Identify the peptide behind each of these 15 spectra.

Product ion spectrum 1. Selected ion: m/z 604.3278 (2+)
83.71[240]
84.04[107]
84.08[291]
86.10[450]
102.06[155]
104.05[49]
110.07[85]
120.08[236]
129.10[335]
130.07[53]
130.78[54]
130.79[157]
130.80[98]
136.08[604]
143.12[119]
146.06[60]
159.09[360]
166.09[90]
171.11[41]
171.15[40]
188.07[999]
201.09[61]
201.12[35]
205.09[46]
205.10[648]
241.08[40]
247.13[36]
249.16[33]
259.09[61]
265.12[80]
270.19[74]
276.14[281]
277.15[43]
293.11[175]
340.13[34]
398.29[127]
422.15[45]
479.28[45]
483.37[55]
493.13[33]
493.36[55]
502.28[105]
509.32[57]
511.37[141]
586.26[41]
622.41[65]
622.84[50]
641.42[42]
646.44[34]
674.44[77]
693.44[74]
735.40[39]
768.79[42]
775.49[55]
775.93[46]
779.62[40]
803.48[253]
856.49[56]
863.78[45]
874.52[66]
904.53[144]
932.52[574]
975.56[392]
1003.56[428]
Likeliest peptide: RLKIYEEAW, 99%
Modifications: none; Calculated monoisotopic mass: 1206.6397 Da
Annotation: 84.04 [immonium E-H2O], 84.08 [immonium K-NH3], 86.10 [immonium L/I], 102.06 [immonium E], 136.08 [immonium Y], 159.09 [immonium W], 201.09 [internal EA], 205.10 [y1], 241.08 [internal EE-H2O], 249.16 [internal IY-CO], 259.09 [internal EE], 265.12 [internal YE-CO], 270.19 [b2], 276.14 [y2], 277.15 [internal IY], 293.11 [internal YE], 398.29 [b3], 422.15 [internal YEE], 483.37 [a4], 493.36 [b4-H2O], 502.28 [b8++], 511.37 [b4], 646.44 [a5], 674.44 [b5], 775.49 [a6], 803.48 [b6], 904.53 [a7], 932.52 [b7], 975.56 [a8], 1003.56 [b8]

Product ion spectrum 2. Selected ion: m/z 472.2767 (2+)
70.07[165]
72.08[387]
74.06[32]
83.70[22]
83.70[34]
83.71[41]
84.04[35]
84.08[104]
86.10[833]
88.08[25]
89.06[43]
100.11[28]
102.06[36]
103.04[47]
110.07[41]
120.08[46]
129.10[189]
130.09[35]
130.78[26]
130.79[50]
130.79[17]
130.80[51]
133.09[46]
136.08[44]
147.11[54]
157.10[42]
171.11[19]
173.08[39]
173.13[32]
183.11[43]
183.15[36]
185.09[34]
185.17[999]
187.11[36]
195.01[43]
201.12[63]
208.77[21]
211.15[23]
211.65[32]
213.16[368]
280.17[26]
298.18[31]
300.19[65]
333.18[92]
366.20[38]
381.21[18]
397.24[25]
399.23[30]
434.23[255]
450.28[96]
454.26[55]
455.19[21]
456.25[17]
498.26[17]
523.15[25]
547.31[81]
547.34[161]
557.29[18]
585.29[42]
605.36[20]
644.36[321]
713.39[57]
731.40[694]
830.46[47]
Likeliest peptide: LVSPITGEK, 99%
Modifications: none; Calculated monoisotopic mass: 942.5386 Da
Annotation: 70.07 [immonium P], 72.08 [immonium V], 74.06 [immonium T], 84.04 [immonium E-H2O], 84.08 [immonium K-NH3], 86.10 [immonium L/I], 102.06 [immonium E], 129.10 [y1-H2O], 130.09 [y1-NH3], 147.11 [y1], 157.10 [internal SP-CO], 183.15 [internal PI-CO], 185.09 [internal SP], 185.17 [a2], 187.11 [internal VS], 211.15 [internal PI], 213.16 [b2], 280.17 [internal SPI-H2O], 298.18 [internal SPI], 300.19 [b3], 333.18 [y3], 366.20 [y7++], 397.24 [b4], 399.23 [internal SPIT], 434.23 [y4], 498.26 [internal PITGE], 547.31 [y5], 644.36 [y6], 713.39 [y7-H2O], 731.40 [y7], 830.46 [y8]

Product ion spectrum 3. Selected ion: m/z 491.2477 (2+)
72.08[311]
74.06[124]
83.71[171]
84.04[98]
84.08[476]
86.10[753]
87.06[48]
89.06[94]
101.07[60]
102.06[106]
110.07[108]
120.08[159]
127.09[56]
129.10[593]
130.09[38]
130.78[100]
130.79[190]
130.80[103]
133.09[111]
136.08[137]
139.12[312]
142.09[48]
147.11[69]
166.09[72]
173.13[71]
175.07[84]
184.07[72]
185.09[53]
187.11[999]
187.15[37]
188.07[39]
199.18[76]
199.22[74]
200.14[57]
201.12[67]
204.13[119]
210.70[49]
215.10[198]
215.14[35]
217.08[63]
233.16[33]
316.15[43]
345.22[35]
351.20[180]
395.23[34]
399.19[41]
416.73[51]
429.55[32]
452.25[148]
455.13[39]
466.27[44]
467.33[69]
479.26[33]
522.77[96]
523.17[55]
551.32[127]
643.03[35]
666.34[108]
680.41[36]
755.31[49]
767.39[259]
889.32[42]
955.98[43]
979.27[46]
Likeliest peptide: DVTDVTFGK, 99%
Modifications: none; Calculated monoisotopic mass: 980.4815 Da
Annotation: 72.08 [immonium V], 74.06 [immonium T], 84.08 [immonium K-NH3], 120.08 [immonium F], 129.10 [y1-H2O], 130.09 [y1-NH3], 147.11 [y1], 187.11 [a2], 204.13 [y2], 215.10 [b2], 316.15 [b3], 351.20 [y3], 452.25 [y4], 551.32 [y5], 666.34 [y6], 767.39 [y7]

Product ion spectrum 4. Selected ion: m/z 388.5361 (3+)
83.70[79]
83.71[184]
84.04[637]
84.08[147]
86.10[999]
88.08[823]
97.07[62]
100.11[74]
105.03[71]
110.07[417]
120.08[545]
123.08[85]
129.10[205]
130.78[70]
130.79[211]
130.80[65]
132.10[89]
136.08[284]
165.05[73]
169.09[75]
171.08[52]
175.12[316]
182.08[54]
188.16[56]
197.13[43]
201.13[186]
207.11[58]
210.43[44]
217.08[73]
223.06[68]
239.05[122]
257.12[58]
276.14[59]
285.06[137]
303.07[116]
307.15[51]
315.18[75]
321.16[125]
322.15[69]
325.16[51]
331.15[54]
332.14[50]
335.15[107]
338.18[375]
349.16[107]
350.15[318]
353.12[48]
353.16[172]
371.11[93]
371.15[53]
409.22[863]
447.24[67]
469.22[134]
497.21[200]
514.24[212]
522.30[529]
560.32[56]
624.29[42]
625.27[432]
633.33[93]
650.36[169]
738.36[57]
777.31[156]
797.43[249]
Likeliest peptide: QTHFQLAYR, 99%
Modifications: none; Calculated monoisotopic mass: 1162.5883 Da
Annotation: 84.04 [immonium Q-NH3], 86.10 [immonium L/I], 110.07 [immonium H], 120.08 [immonium F], 136.08 [immonium Y], 175.12 [y1], 276.14 [internal FQ], 321.16 [y2-NH3], 338.18 [y2], 349.16 [b3-H2O], 350.15 [b3-NH3], 409.22 [y3], 497.21 [b4-NH3], 514.24 [b4], 522.30 [y4], 624.29 [b5-H2O], 625.27 [b5-NH3], 633.33 [y5-NH3], 650.36 [y5], 738.36 [b6-NH3], 797.43 [y6]

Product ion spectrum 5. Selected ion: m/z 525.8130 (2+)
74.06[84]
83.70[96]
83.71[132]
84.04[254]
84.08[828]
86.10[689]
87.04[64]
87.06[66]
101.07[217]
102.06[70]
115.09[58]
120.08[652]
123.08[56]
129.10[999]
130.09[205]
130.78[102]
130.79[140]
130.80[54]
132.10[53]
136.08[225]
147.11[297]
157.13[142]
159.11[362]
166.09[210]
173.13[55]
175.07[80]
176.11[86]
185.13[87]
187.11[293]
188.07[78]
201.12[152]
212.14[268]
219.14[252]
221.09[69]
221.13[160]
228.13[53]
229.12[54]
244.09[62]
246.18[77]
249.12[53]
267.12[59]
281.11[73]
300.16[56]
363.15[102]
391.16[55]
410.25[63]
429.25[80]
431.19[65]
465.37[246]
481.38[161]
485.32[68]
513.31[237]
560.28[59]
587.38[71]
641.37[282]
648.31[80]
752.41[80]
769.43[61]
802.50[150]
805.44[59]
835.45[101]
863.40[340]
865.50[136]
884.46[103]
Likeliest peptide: FTSKELVVK, 99%
Modifications: none; Calculated monoisotopic mass: 1049.6121 Da
Annotation: 74.06 [immonium T], 84.04 [immonium E-H2O], 84.08 [immonium K-NH3], 86.10 [immonium L/I], 102.06 [immonium E], 120.08 [immonium F], 129.10 [y1-H2O], 130.09 [y1-NH3], 147.11 [y1], 221.13 [a2], 246.18 [y2], 249.12 [b2], 587.38 [y5], 802.50 [y7], 805.44 [b7]

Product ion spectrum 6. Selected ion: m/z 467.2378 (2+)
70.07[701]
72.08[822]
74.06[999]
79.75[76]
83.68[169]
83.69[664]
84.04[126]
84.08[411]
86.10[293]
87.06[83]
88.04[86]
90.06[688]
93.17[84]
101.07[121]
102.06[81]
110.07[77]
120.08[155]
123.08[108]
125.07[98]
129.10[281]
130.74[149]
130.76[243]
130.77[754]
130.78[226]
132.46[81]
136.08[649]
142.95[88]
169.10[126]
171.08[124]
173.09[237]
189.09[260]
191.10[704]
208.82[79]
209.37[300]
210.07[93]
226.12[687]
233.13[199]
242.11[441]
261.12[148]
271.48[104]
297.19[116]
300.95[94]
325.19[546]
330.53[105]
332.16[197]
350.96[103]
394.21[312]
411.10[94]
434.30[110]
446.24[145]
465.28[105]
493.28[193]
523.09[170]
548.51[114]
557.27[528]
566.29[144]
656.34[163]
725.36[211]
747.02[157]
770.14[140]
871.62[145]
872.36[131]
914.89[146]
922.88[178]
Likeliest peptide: YPAPQVSTA, 99%
Modifications: none; Calculated monoisotopic mass: 932.4603 Da
Annotation: 70.07 [immonium P], 72.08 [immonium V], 74.06 [immonium T], 84.04 [immonium Q-NH3], 90.06 [y1], 101.07 [immonium Q], 136.08 [immonium Y], 173.09 [y2-H2O], 191.10 [y2], 233.13 [a2], 261.12 [b2], 325.19 [internal PQV], 332.16 [b3], 394.21 [internal PAPQ], 493.28 [internal PAPQV], 557.27 [b5], 656.34 [b6], 725.36 [b7-H2O]

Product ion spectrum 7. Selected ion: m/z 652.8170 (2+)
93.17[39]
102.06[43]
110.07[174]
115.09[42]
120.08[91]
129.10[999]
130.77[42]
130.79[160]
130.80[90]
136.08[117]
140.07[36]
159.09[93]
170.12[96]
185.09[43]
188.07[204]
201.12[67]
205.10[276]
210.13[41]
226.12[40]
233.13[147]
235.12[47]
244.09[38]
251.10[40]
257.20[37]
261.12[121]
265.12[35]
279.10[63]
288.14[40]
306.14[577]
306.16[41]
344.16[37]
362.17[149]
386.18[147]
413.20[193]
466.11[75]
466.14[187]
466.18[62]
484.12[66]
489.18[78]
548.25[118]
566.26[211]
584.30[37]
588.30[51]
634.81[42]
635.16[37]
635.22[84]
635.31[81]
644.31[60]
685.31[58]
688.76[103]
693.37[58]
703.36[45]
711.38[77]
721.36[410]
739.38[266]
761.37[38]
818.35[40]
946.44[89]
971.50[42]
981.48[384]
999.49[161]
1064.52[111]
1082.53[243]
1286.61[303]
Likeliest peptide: ETKKDHPYTW, 99%
Modifications: none; Calculated monoisotopic mass: 1303.6197 Da
Annotation: 102.06 [a1], 110.07 [immonium H], 136.08 [immonium Y], 159.09 [immonium W], 205.10 [y1], 233.13 [internal PY-CO], 235.12 [internal HP], 257.20 [internal KK], 261.12 [internal PY], 265.12 [internal YT], 288.14 [y2-H2O], 306.14 [y2], 344.16 [internal PYT-H2O], 362.17 [internal PYT], 548.25 [y4-H2O], 566.26 [y4], 584.30 [b5-H2O], 588.30 [y9++], 685.31 [y5-H2O], 711.38 [a6], 721.36 [b6-H2O], 739.38 [b6], 818.35 [y6], 946.44 [y7], 971.50 [a8], 981.48 [b8-H2O], 999.49 [b8], 1082.53 [b9-H2O]

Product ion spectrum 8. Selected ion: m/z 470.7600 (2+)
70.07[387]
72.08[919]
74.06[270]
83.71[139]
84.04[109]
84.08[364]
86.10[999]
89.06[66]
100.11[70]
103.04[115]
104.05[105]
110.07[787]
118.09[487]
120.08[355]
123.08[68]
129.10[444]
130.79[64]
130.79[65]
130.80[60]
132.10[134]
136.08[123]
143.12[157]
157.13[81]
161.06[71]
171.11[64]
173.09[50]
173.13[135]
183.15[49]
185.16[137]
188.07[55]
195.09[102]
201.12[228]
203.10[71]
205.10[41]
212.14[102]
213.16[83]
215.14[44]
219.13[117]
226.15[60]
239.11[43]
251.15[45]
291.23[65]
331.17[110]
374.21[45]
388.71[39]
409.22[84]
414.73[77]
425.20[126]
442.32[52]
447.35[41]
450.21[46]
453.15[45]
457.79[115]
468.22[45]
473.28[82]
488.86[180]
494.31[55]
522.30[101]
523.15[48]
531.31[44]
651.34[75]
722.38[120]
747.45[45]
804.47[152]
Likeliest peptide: GLTHIEATV, 99%
Modifications: none; Calculated monoisotopic mass: 939.5025 Da
Annotation: 72.08 [immonium V], 74.06 [immonium T], 84.04 [immonium E-H2O], 86.10 [immonium L/I], 110.07 [immonium H], 118.09 [y1], 143.12 [a2], 171.11 [b2], 173.09 [internal AT], 201.12 [y2-H2O], 215.14 [internal LT], 219.13 [y2], 239.11 [internal TH], 251.15 [internal HI], 409.22 [b4], 494.31 [a5], 522.30 [b5], 651.34 [b6], 722.38 [b7]

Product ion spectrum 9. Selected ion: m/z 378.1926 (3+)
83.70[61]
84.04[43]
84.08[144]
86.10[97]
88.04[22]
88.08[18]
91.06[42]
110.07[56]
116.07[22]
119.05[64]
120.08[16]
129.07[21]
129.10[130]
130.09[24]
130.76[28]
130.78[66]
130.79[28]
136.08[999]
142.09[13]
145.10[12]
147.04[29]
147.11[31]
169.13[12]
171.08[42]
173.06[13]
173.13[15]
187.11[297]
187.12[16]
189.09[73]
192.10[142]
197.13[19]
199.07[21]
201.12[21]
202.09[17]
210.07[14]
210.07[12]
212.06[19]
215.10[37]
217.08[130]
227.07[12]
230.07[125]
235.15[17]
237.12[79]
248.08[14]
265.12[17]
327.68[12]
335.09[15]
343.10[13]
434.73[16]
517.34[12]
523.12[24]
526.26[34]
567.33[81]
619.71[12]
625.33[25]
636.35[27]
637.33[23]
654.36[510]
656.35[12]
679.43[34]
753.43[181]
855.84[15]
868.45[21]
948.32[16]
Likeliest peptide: YTDVSTRYK, 99%
Modifications: none; Calculated monoisotopic mass: 1131.5560 Da
Annotation: 84.08 [immonium K-NH3], 88.04 [immonium D], 129.10 [y1-H2O], 130.09 [y1-NH3], 136.08 [immonium Y], 147.11 [y1], 171.08 [internal ST-H2O], 187.11 [internal VS], 189.09 [internal ST], 199.07 [internal TD-H2O], 215.10 [internal DV], 217.08 [internal TD], 237.12 [a2], 265.12 [b2], 327.68 [y5++], 434.73 [y7++], 567.33 [y4], 636.35 [y5-H2O], 637.33 [y5-NH3], 654.36 [y5], 753.43 [y6], 868.45 [y7]

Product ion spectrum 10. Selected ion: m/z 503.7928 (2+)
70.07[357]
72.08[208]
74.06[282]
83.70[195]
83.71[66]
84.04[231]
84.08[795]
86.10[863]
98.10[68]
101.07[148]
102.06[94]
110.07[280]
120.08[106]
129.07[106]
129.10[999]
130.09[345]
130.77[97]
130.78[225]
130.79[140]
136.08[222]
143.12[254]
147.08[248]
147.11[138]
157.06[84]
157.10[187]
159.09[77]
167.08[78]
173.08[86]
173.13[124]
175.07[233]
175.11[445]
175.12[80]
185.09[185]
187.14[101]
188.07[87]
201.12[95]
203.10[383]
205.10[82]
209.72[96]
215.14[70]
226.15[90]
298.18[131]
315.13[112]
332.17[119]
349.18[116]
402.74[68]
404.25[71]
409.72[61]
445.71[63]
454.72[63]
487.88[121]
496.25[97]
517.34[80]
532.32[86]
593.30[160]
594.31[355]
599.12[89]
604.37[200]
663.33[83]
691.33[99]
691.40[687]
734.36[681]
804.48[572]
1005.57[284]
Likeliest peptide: TTLSSLKEK, 99%
Modifications: none; Calculated monoisotopic mass: 1005.5706 Da
Annotation: 74.06 [a1], 84.04 [immonium E-H2O], 84.08 [immonium K-NH3], 86.10 [immonium L/I], 102.06 [immonium E], 129.10 [y1-H2O], 130.09 [y1-NH3], 147.11 [y1], 175.11 [a2], 185.09 [b2-H2O], 203.10 [b2], 298.18 [b3-H2O], 402.74 [y7++], 404.25 [y3], 517.34 [y4], 604.37 [y5], 691.40 [y6], 804.48 [y7]

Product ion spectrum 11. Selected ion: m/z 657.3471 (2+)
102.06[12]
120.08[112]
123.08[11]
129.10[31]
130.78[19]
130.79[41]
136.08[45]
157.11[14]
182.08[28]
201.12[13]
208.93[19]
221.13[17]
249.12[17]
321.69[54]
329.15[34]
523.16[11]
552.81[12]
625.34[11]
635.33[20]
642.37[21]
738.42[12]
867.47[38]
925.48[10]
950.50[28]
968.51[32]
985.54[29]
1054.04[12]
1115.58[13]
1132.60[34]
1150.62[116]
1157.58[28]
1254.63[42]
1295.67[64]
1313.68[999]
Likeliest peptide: RTLRDIETFY, 90%
Modifications: none; Calculated monoisotopic mass: 1312.6776 Da
Annotation: 102.06 [immonium E], 120.08 [immonium F], 136.08 [immonium Y], 182.08 [y1], 321.69 [b5++], 329.15 [y2], 625.34 [b5-NH3], 642.37 [b5], 738.42 [b6-NH3], 867.47 [b7-NH3], 968.51 [b8-NH3], 985.54 [b8], 1115.58 [b9-NH3], 1132.60 [b9], 1157.58 [y9], 1313.68 [precursor]

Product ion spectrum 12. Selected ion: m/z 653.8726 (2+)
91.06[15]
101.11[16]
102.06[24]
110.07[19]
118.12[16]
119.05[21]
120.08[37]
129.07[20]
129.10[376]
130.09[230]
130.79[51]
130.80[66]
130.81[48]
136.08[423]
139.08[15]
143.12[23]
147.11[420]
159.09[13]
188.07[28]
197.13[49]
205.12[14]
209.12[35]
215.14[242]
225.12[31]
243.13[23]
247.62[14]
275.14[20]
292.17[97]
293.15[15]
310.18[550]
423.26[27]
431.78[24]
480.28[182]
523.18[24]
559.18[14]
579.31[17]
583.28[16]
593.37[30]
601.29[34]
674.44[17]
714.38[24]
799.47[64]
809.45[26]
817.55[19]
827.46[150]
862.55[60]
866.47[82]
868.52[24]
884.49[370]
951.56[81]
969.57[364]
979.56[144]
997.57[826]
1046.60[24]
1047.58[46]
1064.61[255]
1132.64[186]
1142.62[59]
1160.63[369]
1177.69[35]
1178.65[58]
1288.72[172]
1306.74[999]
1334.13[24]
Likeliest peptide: EISDRLIGIYK, 99%
Modifications: none; Calculated monoisotopic mass: 1305.7293 Da
Annotation: 101.11 [immonium K], 102.06 [a1], 129.10 [y1-H2O], 130.09 [y1-NH3], 136.08 [immonium Y], 147.11 [y1], 215.14 [a2], 225.12 [b2-H2O], 243.13 [b2], 292.17 [y2-H2O], 293.15 [y2-NH3], 310.18 [y2], 423.26 [y3], 431.78 [y7++], 480.28 [y4], 583.28 [b5-H2O], 593.37 [y5], 601.29 [b5], 714.38 [b6], 799.47 [a7], 809.45 [b7-H2O], 827.46 [b7], 862.55 [y7], 866.47 [b8-H2O], 884.49 [b8], 969.57 [a9], 979.56 [b9-H2O], 997.57 [b9], 1046.60 [y9-H2O], 1047.58 [y9-NH3], 1064.61 [y9], 1132.64 [a10], 1142.62 [b10-H2O], 1160.63 [b10], 1177.69 [y10], 1306.74 [precursor]

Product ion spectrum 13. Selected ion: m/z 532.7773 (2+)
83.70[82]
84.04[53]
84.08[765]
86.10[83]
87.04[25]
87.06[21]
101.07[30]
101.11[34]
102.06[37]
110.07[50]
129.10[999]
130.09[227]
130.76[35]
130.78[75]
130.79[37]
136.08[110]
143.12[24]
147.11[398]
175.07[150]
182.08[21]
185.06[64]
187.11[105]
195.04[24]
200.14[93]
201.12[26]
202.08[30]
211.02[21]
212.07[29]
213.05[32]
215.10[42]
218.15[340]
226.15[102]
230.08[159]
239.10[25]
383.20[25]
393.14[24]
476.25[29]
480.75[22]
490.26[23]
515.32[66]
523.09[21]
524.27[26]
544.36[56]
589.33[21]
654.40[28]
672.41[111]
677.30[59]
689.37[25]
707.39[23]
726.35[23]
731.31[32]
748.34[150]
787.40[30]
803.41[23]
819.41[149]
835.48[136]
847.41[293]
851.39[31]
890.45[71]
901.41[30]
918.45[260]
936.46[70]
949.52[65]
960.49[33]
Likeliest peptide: DNYQRAVAK, 99%
Modifications: none; Calculated monoisotopic mass: 1063.5411 Da
Annotation: 84.04 [immonium Q-NH3], 84.08 [immonium K-NH3], 87.06 [immonium N], 101.07 [immonium Q], 101.11 [immonium K], 129.10 [y1-H2O], 130.09 [y1-NH3], 136.08 [immonium Y], 147.11 [y1], 200.14 [y2-H2O], 201.12 [y2-NH3], 202.08 [a2], 212.07 [b2-H2O], 213.05 [b2-NH3], 218.15 [y2], 230.08 [b2], 393.14 [b3], 524.27 [precursor-NH3++], 544.36 [y5], 672.41 [y6], 677.30 [b5], 731.31 [b6-NH3], 748.34 [b6], 819.41 [a7], 835.48 [y7], 847.41 [b7], 890.45 [a8], 901.41 [b8-NH3], 918.45 [b8], 949.52 [y8]

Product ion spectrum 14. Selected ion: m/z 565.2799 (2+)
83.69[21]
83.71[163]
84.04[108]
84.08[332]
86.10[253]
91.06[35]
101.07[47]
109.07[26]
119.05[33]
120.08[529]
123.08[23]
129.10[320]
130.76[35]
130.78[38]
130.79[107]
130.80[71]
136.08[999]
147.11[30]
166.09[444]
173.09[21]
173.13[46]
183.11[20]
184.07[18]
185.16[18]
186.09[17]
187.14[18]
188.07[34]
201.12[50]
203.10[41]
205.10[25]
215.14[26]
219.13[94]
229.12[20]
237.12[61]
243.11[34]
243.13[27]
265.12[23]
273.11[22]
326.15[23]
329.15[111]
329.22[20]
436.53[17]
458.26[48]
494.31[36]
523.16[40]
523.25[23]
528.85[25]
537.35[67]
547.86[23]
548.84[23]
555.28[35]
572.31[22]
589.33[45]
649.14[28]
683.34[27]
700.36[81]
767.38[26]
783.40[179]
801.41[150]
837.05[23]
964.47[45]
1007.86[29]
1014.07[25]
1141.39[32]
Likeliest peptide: KSLENQTYF, 99%
Modifications: none; Calculated monoisotopic mass: 1128.5451 Da
Annotation: 84.04 [immonium E-H2O], 84.08 [immonium K-NH3], 86.10 [immonium L/I], 101.07 [immonium Q], 120.08 [immonium F], 136.08 [immonium Y], 166.09 [y1], 173.13 [internal SL-CO], 183.11 [internal SL-H2O], 201.12 [internal SL], 215.14 [internal LE-CO], 237.12 [internal TY-CO], 243.11 [internal NQ], 243.13 [internal LE], 265.12 [internal TY], 329.15 [y2], 329.22 [b3], 458.26 [b4], 555.28 [b5-NH3], 572.31 [b5], 683.34 [b6-NH3], 700.36 [b6], 783.40 [b7-H2O], 801.41 [b7], 964.47 [b8]

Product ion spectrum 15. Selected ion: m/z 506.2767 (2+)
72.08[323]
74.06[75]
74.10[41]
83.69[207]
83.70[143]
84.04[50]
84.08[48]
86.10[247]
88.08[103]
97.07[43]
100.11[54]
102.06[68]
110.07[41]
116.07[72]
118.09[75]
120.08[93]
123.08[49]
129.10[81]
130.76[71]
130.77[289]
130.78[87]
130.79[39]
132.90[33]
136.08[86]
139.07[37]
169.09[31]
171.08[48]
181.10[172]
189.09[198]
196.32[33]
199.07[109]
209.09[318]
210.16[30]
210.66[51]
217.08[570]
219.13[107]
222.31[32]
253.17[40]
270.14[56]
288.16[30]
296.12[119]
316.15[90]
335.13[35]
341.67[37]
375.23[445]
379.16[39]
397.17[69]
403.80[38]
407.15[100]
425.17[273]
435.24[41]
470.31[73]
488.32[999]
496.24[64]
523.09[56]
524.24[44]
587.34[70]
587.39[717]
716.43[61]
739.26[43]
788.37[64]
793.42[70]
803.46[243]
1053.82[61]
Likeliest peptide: (pyro)-QPSEVLRTV, 99%
Modifications: cyclisation to pyroglutamate on the N-terminus; Calculated monoisotopic mass: 1010.5397 Da
Annotation: 72.08 [immonium V], 74.06 [immonium T], 84.04 [a1], 86.10 [immonium L/I], 102.06 [immonium E], 118.09 [y1], 181.10 [a2], 189.09 [internal SE-CO], 199.07 [internal SE-H2O], 209.09 [b2], 217.08 [internal SE], 219.13 [y2], 296.12 [b3], 316.15 [internal SEV], 375.23 [y3], 397.17 [a4], 407.15 [b4-H2O], 425.17 [b4], 470.31 [y4-H2O], 488.32 [y4], 496.24 [a5], 524.24 [b5], 587.39 [y5], 716.43 [y6], 793.42 [b7], 803.46 [y7]

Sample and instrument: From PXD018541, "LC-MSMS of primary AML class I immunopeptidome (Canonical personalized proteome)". Biological source: Homo sapiens. No protease step here; the peptides were measured undigested. Spectra were acquired on Q Exactive HF.